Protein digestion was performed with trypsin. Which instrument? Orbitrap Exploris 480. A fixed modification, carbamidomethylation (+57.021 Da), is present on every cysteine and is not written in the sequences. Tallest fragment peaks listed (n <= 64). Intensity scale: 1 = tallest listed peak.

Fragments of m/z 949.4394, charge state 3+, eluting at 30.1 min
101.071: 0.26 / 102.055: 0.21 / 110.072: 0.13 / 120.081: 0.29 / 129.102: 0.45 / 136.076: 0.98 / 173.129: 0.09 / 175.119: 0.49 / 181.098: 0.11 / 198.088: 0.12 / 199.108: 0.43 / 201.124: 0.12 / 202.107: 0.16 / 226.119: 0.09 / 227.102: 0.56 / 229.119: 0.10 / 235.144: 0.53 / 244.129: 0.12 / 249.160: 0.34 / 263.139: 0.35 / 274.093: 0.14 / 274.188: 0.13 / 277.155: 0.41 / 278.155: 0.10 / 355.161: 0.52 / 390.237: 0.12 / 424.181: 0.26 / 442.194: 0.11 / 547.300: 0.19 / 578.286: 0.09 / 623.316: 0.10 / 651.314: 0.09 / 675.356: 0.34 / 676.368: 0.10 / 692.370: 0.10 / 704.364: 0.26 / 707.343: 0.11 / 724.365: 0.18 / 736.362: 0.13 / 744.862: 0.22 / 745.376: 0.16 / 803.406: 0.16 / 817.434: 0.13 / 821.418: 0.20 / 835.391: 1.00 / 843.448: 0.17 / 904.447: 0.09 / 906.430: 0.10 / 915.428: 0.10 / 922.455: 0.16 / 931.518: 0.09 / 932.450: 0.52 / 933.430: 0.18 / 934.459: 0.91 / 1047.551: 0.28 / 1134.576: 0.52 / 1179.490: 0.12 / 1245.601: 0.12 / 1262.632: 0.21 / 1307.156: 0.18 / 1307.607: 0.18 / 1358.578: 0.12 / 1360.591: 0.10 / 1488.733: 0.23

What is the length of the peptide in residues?
The peptide is 23 residues long.

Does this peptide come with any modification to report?
Modifications to report: none.

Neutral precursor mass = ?
The calculation (m/z − 1.00728) × 3 returns 2845.296 Da.

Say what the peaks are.
| m/z | ion |
|---|---|
| 175.119 | y1+ +R |
| 274.188 | y2+ +V |
| 547.300 | y4+ +CL |
| 675.356 | y5+ +Q |
| 835.391 | y6+ +C |
| 934.459 | y7+ +V |
| 1047.551 | y8+ +L |
| 1134.576 | y9+ +S |
| 1262.632 | y10+ +Q |
| 1488.733 | y12+ +PE |
| 744.862 | y12++ |
| 277.155 | b2+ +YL |
| 390.237 | b3+ +L |
| 1358.578 | b11+ |
| 1245.601 | y10-NH3+ |
| 623.316 | y10-NH3++ |
| 736.362 | y12-NH3++ |
| 249.160 | a2+ |
| 173.129 | internal SL-CO |
| 199.108 | internal EP-CO |
| 201.124 | internal SL |
| 227.102 | internal EP |
| 355.161 | internal PEQ |
| 442.194 | internal PEQS |
| 101.071 | imm. Q |
| 102.055 | imm. E |
| 120.081 | imm. F |
| 136.076 | imm. Y |

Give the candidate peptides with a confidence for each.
{"YLLFCMENSAEPEQSLVCQCLVR": "99%"}

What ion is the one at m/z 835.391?
The ion y6+ gives the peak at m/z 835.391; it corresponds to the last 6 residues (CQCLVR), charge 1+.